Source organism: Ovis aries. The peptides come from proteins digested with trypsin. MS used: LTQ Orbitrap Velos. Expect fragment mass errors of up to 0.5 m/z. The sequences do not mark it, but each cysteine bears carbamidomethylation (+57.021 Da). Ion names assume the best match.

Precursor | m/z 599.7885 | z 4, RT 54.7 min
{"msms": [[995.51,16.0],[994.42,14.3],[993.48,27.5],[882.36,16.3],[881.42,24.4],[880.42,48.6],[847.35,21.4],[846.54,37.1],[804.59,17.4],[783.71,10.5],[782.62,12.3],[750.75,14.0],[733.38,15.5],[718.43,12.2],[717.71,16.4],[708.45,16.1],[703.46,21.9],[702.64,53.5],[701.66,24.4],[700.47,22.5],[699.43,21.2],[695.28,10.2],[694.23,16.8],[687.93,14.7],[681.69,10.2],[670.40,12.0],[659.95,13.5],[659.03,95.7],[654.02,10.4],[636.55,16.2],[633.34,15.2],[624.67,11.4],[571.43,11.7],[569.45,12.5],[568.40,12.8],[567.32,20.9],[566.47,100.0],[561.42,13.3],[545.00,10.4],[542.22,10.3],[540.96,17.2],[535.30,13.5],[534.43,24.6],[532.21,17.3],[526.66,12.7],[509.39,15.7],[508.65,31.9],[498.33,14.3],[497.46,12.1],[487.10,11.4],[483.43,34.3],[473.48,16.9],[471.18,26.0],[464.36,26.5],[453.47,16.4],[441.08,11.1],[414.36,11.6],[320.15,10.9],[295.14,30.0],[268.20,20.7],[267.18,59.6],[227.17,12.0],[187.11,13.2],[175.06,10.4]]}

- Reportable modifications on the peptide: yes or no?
  Reportable modification: yes; oxidation on M15.

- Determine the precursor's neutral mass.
  Using (m/z − 1.00728) × 4, the mass is 2395.125 Da.

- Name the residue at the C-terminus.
  It is lysine (K).

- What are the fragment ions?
  y6 = 699.43, y7 = 846.54, y8++ = 473.48, y10++ = 566.47, y12++ = 659.03, y13++ = 702.64, b2 = 295.14, b7 = 880.42, b8 = 993.48, b8++ = 497.46, b9++ = 540.96, b11++ = 633.34, a2 = 267.18, y7 isotope = 847.35, b7 isotope = 881.42, b8 isotope = 994.42

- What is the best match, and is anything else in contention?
  * FFEHFGDLSNADAVM(+15.99)NNPKVK (very strong, 99%)

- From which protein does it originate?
  Hemoglobin subunit beta (HBB, P02075), residues 40 to 60 (not unique: other genes encoding it, 1).